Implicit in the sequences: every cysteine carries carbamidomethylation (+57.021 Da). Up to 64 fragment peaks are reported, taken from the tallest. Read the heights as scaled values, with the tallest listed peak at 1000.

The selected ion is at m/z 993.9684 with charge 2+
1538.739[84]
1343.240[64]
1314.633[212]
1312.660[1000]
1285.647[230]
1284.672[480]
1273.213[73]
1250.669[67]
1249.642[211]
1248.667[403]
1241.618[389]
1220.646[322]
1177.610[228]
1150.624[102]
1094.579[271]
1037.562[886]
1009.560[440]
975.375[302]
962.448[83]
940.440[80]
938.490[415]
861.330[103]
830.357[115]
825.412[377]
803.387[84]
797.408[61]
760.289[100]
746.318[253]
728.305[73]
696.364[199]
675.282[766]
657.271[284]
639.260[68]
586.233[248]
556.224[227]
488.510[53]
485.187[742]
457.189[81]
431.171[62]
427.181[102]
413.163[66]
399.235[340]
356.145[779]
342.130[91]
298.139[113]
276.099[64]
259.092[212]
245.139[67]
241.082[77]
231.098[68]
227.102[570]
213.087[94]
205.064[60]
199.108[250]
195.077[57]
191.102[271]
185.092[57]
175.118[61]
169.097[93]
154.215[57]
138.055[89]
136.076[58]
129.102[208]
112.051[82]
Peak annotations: b12 = 1312.66; b9 = 1037.56; internal-PEE = 356.15; y6 = 675.28; internal-PEEE = 485.19; internal-PE = 227.10; a9 = 1009.56; b8 = 938.49; b11 = 1241.62; b7 = 825.41; b3 = 399.24; y6-18 = 657.27; b10 = 1094.58; y2 = 191.10; y7 = 746.32; internal-PE-28 = 199.11; internal-PEEET = 586.23; internal-EE = 259.09; b6 = 696.36; internal-PAE = 298.14; internal-PAEE = 427.18; internal-ET-18 = 213.09; internal-PA = 169.10; b14 = 1538.74; b17-18(2+) = 940.44; internal-EE-18 = 241.08; y7-18 = 728.31; internal-ET = 231.10; internal-GM(ox)A = 276.10; y4-18 = 431.17; internal-GM(ox) = 205.06
Call: IERPAEEIVGM(ox)APEEETA (high)
Calculated monoisotopic mass: 1985.9252 Da
Mass error: -1.5 ppm
Explained intensity: 68%
Protein's organism: Chlorella vulgaris

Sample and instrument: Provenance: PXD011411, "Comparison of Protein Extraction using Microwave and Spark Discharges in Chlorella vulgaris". Derived from Chlorella vulgaris. The sample: material: whole cells; treatment: spark discharge; extract: pellet; time: directly processed. Digestion of the proteins employed trypsin. MS instrument: Q Exactive | fragmentation: HCD.